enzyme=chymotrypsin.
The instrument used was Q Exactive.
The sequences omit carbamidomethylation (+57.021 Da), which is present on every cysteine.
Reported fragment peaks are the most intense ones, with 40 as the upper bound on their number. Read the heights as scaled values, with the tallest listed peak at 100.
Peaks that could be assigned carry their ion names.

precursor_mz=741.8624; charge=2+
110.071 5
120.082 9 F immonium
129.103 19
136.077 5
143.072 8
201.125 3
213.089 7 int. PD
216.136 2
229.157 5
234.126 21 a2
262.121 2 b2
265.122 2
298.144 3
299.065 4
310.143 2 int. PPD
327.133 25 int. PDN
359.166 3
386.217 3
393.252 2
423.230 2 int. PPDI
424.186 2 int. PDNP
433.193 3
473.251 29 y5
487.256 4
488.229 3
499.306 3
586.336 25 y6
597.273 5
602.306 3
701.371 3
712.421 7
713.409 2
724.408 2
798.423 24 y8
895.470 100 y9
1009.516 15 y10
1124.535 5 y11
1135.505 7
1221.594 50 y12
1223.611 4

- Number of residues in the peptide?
  Number of residues: 14.

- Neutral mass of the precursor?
  M = (m/z − 1.00728) × 2 = 1481.710 Da.

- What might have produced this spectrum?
  NFPDNPPDIPGGRS, probability 99%

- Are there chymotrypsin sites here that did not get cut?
  The peptide contains none.